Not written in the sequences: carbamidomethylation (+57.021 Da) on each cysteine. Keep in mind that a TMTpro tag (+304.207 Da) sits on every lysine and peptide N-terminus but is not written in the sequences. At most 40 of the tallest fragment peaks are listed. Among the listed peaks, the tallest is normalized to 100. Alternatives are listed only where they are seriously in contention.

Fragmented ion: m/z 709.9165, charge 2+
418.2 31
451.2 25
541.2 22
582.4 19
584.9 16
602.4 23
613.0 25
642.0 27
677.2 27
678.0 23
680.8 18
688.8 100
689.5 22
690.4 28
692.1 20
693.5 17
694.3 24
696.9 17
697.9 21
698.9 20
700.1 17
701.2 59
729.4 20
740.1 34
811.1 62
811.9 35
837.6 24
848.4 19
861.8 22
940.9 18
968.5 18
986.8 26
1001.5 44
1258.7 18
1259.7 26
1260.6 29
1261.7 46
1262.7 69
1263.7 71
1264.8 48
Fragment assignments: y1 +K = 451.2 | y2 +M = 582.4 | y3 +F = 729.4 | y6 +SGQ = 1001.5 | b1 +L = 418.2 | b4 +SGQ = 690.4 | b5 +F = 837.6 | b6 +M = 968.5 | precursor-H2O^2 = 701.2
Top hit: LSGQFMK, fairly confident, 90%
Monoisotopic mass: 1417.8249 Da | Precursor error: -4.5 ppm | Bonds covered: 4 of 6 | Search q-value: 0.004 | Source protein: Breast cancer type 2 susceptibility protein (BRCA2, P51587) | Residues: 1368-1374 | Taxon: Homo sapiens

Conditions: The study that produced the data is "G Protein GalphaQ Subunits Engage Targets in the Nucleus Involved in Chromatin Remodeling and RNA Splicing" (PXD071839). Source species: Homo sapiens. Sample details: strain: HEK293A; material: cells; extract: streptavidin pulldown of biotinylated proteins; multiplexed conditions: Galphaq(Q209L)-TurboID, Galphaq(wild type)-TurboID, TurboID-CaaX control. Proteolysis: trypsin. Recorded with CID fragmentation (instrument: Orbitrap Fusion). The fragment scans are low resolution (about ±0.5 m/z).